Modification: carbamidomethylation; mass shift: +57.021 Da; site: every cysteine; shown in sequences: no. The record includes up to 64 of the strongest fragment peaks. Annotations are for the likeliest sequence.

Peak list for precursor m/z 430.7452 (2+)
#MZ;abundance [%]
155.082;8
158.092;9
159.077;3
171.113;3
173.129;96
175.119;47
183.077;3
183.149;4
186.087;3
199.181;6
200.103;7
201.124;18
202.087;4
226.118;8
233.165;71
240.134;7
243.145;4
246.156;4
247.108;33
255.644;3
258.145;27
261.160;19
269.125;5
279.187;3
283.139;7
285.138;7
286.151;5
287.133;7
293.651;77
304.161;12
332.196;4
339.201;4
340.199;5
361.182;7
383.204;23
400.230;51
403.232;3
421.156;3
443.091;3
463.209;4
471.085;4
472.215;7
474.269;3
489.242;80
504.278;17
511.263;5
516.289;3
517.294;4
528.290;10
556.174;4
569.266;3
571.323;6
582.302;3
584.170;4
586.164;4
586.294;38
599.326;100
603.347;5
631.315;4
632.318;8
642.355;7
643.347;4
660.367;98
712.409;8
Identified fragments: 175.119 (y1+ +R); 304.161 (y2+ +E); 403.232 (y3+ +V); 504.278 (y4+ +T); 603.347 (y5+ +V); 660.367 (y6+ +G); 201.124 (b2+ +TV); 258.145 (b3+ +G); 158.092 (y1-NH3+); 286.151 (y2-H2O+); 287.133 (y2-NH3+); 642.355 (y6-H2O+); 643.347 (y6-NH3+); 240.134 (b3-H2O+); 339.201 (b4-H2O+); 173.129 (a2+)
Peptide call: TVGVTVER
How sure: 99%
PTMs: none; Chemical formula: C36H65N11O13; Calculated mass: 859.4763 Da; Mass error: -0.6 ppm; Cleavages seen: 6 of 7; From protein: YgjP-like metallopeptidase domain-containing protein (SPO3899, Q5LPW3); Protein positions: 22-29; Observed mass: 859.476 Da; Order not shown by the fragments: T1-V2
Likely also present: FIAQPGAR (2+, m/z 430.24): 246.156 (y2+); 261.160 (b2+); 332.196 (b3+); 400.230 (y4+); 528.290 (y5+); 599.326 (y6+); 712.409 (y7+)

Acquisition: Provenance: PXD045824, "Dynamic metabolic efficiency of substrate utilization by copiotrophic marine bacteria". The study's record names Alteromonas macleodii and Ruegeria pomeroyi DSS-3. Sample details: strain: DSS-3; material: cells; medium: acetate. Enzymatic digestion was performed using trypsin. Mass spectrometer used: Orbitrap Fusion.